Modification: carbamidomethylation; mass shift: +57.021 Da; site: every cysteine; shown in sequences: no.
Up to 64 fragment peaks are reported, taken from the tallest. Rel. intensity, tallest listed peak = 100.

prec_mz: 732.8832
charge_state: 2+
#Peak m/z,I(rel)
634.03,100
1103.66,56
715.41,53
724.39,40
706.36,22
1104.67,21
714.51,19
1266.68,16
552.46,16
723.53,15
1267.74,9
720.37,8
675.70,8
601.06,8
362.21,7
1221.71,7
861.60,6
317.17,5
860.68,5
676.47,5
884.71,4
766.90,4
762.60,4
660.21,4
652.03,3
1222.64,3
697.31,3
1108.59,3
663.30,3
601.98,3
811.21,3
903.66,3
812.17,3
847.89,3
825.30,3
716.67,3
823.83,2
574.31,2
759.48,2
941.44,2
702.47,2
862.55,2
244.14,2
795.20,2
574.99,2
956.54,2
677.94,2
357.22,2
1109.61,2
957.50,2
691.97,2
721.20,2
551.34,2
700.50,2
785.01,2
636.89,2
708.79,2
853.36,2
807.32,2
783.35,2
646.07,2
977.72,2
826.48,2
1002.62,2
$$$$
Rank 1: VVYPDEEYLLPK
ID confidence: 95%
Competing matches: none
Modified residues: none; Formula: C70H105N13O21; Precursor mass error: -2.0 ppm; Matched intensity: 47%; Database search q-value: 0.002; From protein: Apple domain-containing protein (CHLRE_09g397660v5, A0A2K3DER4); Position in protein: 275-286; Taxon: Chlamydomonas reinhardtii; Neutral mass: 1463.752 Da; Order taken from the database: P4-D5, E7-L9, P11-K12
Interpreted peaks: y(10)++ (634.03); y(9)+ (1103.66); y(9)+ iso1 (1104.67); y(10)+ (1266.68); y(9)++ (552.46); y(10)+ iso1 (1267.74); b(3)+ (362.21); b(10)+ (1221.71); y(6)+ (762.60); b(10)+ iso1 (1222.64); b(9)+ (1108.59); b(5)+ (574.31); y(2)+ (244.14); y(3)+ (357.22); b(9)+ iso1 (1109.61)

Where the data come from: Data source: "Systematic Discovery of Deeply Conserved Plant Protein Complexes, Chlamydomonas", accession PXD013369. The sample analysed here came from Chlamydomonas reinhardtii. Co-fractionation mass spectrometry (CF-MS) of Chlamydomonas reinhardtii native protein extracts, used to find conserved plant protein complexes. Whole-organism extract of strain UTEX 90 was separated by size exclusion and by ion exchange chromatography. An attempted nuclear extract of the cell-wall-less strain UTEX 2337 was separated by size exclusion. Each fraction was analysed by LC-MS/MS. Digested with trypsin. Fragment m/z values are accurate only to about 0.5.